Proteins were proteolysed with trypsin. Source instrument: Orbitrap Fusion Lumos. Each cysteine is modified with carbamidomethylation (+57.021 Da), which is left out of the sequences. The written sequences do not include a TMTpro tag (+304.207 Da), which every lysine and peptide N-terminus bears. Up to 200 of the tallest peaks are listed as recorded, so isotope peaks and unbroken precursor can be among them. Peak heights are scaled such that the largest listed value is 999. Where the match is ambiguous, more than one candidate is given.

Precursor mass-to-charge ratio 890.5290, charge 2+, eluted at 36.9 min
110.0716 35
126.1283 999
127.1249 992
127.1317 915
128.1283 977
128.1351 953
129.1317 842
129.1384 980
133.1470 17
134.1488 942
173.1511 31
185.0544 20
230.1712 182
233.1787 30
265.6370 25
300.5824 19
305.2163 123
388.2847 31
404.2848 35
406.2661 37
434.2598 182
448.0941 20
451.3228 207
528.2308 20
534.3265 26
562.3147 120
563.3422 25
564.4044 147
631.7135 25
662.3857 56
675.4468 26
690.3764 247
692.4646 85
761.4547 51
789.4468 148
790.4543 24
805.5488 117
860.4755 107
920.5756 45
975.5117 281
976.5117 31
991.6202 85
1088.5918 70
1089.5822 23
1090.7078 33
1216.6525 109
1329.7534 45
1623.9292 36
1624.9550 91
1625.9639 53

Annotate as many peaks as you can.
451.32  y(1)+ +K
564.40  y(2)+ +L
692.46  y(3)+ +Q
805.55  y(4)+ +L
920.58  y(5)+ +D
991.62  y(6)+ +A
434.26  b(1)+ +E
562.31  b(2)+ +Q
690.38  b(3)+ +Q
789.45  b(4)+ +V
860.48  b(5)+ +A
975.51  b(6)+ +D
1088.59  b(7)+ +L
1216.65  b(8)+ +Q
1329.75  b(9)+ +L
675.45  y(3)-NH3+
406.27  a(1)+
534.33  a(2)+
662.39  a(3)+
761.45  a(4)+
305.22  cleaved tag
126.13  reporter
127.12  reporter
127.13  reporter
128.13  reporter
128.14  reporter
129.13  reporter
129.14  reporter
133.15  reporter
134.15  reporter
790.45  b(4)+ isotope
976.51  b(6)+ isotope

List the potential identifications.
* EQQVADLQLK [high]

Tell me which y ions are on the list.
y1, y2, y3, y4, y5 and y6.